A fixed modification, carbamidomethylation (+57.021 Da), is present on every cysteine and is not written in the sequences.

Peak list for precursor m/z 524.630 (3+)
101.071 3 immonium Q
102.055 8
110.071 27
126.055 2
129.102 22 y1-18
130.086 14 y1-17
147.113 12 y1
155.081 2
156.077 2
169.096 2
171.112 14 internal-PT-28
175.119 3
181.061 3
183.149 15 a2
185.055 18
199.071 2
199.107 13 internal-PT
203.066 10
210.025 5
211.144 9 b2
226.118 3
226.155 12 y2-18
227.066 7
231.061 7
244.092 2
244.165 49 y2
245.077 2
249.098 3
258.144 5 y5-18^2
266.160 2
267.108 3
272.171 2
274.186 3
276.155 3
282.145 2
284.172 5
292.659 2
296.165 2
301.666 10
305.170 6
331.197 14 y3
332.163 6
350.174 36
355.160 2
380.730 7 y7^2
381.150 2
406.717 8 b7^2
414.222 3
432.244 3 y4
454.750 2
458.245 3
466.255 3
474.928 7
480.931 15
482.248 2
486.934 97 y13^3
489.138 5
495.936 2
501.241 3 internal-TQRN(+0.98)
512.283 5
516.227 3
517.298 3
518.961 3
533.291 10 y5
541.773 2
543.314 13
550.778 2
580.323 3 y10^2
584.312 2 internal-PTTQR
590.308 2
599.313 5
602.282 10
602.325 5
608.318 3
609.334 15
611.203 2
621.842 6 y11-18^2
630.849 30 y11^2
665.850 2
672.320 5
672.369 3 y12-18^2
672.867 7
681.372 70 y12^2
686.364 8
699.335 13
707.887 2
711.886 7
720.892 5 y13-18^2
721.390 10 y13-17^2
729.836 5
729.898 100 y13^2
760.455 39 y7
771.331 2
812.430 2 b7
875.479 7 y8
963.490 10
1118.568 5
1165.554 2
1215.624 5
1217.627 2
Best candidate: IPTTQRN(+0.98)KVTTSPK
Est. probability: 0.98
Mods: deamidation on N7 | Calculated monoisotopic mass: 1570.8679 Da | Explained intensity: 60% | Cleavages seen: 11 of 13 | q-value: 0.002 | Residues whose order the peaks leave open: Q5-R6, K8-V9

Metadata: The specimen is from Equus caballus. The study compares the protein composition and the site-specific N-glycosylation of four commercial pregnant mare serum gonadotropin (equine chorionic gonadotropin) products by proteomics. Each product is one run, analysed for protein identification and glycopeptides. Sample conditions: material: pregnant mare serum gonadotropin product; product: company D. Enzyme: trypsin. Data were collected on Q Exactive.